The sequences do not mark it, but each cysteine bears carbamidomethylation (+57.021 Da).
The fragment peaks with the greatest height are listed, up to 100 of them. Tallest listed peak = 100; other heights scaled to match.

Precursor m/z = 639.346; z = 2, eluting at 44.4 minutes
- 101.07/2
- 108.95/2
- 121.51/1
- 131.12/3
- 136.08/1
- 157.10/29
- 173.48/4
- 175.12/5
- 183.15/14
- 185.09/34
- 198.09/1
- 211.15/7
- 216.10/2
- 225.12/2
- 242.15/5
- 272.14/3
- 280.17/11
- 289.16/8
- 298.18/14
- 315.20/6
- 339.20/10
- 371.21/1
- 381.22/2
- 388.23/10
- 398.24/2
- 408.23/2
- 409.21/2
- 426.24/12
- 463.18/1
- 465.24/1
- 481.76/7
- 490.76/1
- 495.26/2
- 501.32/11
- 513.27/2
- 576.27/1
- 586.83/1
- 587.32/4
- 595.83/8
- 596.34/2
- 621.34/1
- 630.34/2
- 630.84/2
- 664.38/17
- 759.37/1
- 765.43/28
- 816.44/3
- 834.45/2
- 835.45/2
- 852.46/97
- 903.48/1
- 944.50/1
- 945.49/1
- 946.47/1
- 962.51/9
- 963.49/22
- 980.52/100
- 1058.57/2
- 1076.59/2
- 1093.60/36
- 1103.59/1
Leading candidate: SPIQSTYLVNR
Match probability: 0.99
Competing matches: none found
Chemical formula: C56H92N16O18 | Calculated mass: 1276.6776 Da | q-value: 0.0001 | Protein match: Pyruvate:ferredoxin oxidoreductase (poR, Q726T1) | Organism: Nitratidesulfovibrio vulgaris | Neutral mass: 1276.677 Da
Interpreted peaks:
101.07	Q immonium
136.08	Y immonium
157.10	a(2)
175.12	y(1)
183.15	int(PI-CO)
185.09	b(2)
198.09	int(QS-H2O)
211.15	int(PI)
216.10	int(QS)
242.15	int(IQ)
272.14	y(2)-NH3
280.17	b(3)-H2O
289.16	y(2)
298.18	b(3)
339.20	int(PIQ)
371.21	y(3)-NH3
388.23	y(3)
398.24	a(4)
408.23	b(4)-H2O
409.21	b(4)-NH3
426.24	b(4)
465.24	int(STYL)
481.76	y(8)-H2O++
490.76	y(8)++
495.26	b(5)-H2O
501.32	y(4)
513.27	b(5)
586.83	y(10)-H2O++
587.32	y(10)-NH3++
595.83	y(10)++
630.34	p-H2O++
630.84	p-NH3++
664.38	y(5)
759.37	b(7)-H2O
765.43	y(6)
834.45	y(7)-H2O
852.46	y(7)
962.51	y(8)-H2O
963.49	y(8)-NH3
980.52	y(8)
1093.60	y(9)
1103.59	b(10)

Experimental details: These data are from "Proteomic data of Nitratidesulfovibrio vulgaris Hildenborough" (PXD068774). Sample species: Nitratidesulfovibrio vulgaris str. Hildenborough. Experimental condition: strain: Hildenborough DSM 644; material: whole cell pellet; treatment: no sulfamethoxazole; dose: 0 µM; medium: hydrogen, acetate, sulfate; time: day 31, late stationary phase; extract: tryptic digest of crude extract. Protease for the digest: trypsin. For these measurements the instrument was Orbitrap Fusion and fragmentation was done by HCD.